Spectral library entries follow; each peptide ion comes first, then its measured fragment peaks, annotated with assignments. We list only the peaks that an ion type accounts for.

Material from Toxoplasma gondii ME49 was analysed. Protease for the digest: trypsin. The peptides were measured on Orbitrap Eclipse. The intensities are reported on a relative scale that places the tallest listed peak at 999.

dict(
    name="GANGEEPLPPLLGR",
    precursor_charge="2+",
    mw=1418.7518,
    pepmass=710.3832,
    mz=[101.070, 158.092, 175.118, 186.086, 232.140, 301.114, 345.223, 412.146, 540.208, 652.415, 768.350, 862.551, 991.590, 1177.666],
    intensity=[23, 76, 41, 54, 81, 47, 42, 84, 48, 494, 45, 999, 215, 93],
    annotation=["a2", "y1-NH3", "y1", "AN internal", "y2", "NGE internal", "y3", "b5-NH3", "b6-H2O", "y6", "b8", "y8", "y9", "y11"]
)
Match probability: 0.99

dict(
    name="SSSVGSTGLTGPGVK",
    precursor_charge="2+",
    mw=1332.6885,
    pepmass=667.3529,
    mz=[129.102, 157.060, 159.112, 175.070, 187.107, 244.092, 262.105, 343.161, 400.256, 406.239, 457.277, 558.324, 671.409, 728.431, 829.473, 916.509, 955.523, 973.531, 1072.601, 1159.636],
    intensity=[34, 50, 116, 56, 57, 258, 94, 87, 113, 41, 125, 182, 64, 242, 209, 275, 95, 999, 169, 58],
    annotation=["y1-H2O", "b2-H2O", "SV-CO internal", "b2", "SV internal", "b3-H2O", "b3", "b4-H2O", "y4", "y9-H2O++", "y5", "y6", "y7", "y8", "y9", "y10", "y11-H2O", "y11", "y12", "y13"]
)
Match probability: 0.99

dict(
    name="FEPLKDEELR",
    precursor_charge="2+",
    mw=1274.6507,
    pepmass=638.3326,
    mz=[120.081, 175.119, 183.149, 211.145, 249.123, 277.119, 288.203, 339.240, 395.209, 500.279, 546.290, 555.791, 661.316, 789.414, 902.493, 999.549],
    intensity=[144, 118, 120, 67, 173, 114, 74, 72, 67, 999, 89, 115, 216, 286, 163, 551],
    annotation=["immonium F", "y1", "PL-CO internal", "PL internal", "a2", "b2", "y2", "PLK internal", "y6++", "y8++", "y4", "y9-H2O++", "y5", "y6", "y7", "y8"]
)
Match probability: 0.99

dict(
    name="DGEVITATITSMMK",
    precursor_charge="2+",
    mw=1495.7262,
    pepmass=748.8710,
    mz=[102.054, 147.112, 173.055, 185.164, 213.159, 215.138, 229.118, 274.104, 278.153, 284.090, 286.141, 302.098, 373.171, 383.158, 401.166, 409.193, 496.227, 597.275, 710.358, 811.404, 882.441, 965.475, 983.489, 1078.558, 1096.573, 1177.632, 1195.646],
    intensity=[84, 55, 164, 153, 99, 55, 101, 58, 58, 76, 63, 931, 84, 47, 357, 51, 111, 219, 96, 244, 304, 83, 999, 52, 678, 52, 149],
    annotation=["immonium E", "y1", "b2", "VI-CO internal", "VI internal", "IT internal", "EV internal", "a3", "y2", "b3-H2O", "GEV internal", "b3", "a4", "b4-H2O", "b4", "y3", "y4", "y5", "y6", "y7", "y8", "y9-H2O", "y9", "y10-H2O", "y10", "y11-H2O", "y11"]
)
Match probability: 0.99

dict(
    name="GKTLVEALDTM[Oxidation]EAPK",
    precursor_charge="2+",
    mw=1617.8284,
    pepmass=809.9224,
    mz=[129.102, 147.112, 169.098, 173.094, 186.123, 187.144, 201.087, 215.139, 226.156, 244.166, 269.162, 287.172, 315.203, 372.262, 382.245, 400.256, 449.174, 471.331, 481.315, 499.326, 692.331, 699.399, 743.358, 777.919, 807.358, 920.442, 927.482, 991.481, 1056.525, 1102.511, 1120.520, 1155.593, 1219.577, 1268.672, 1332.673, 1433.718],
    intensity=[647, 87, 91, 60, 619, 132, 105, 283, 103, 552, 154, 352, 217, 72, 148, 335, 115, 209, 123, 195, 215, 113, 207, 98, 287, 331, 499, 555, 824, 166, 999, 588, 751, 365, 293, 204],
    annotation=["y1-H2O", "y1", "b2-NH3", "EA-CO internal", "b2", "TL-CO internal", "EA internal", "TL internal", "y2-H2O", "y2", "b3-H2O", "b3", "y3", "a4", "b4-H2O", "b4", "TM[Oxidation]EA internal", "a5", "b5-H2O", "b5", "y6", "b7", "y7-CH4SO", "prec-CH4SO++", "y7", "y8", "y9-CH4SO", "y9", "y10-CH4SO", "y10-H2O", "y10", "y11-CH4SO", "y11", "y12-CH4SO", "y12", "y13"]
)
Match probability: 0.99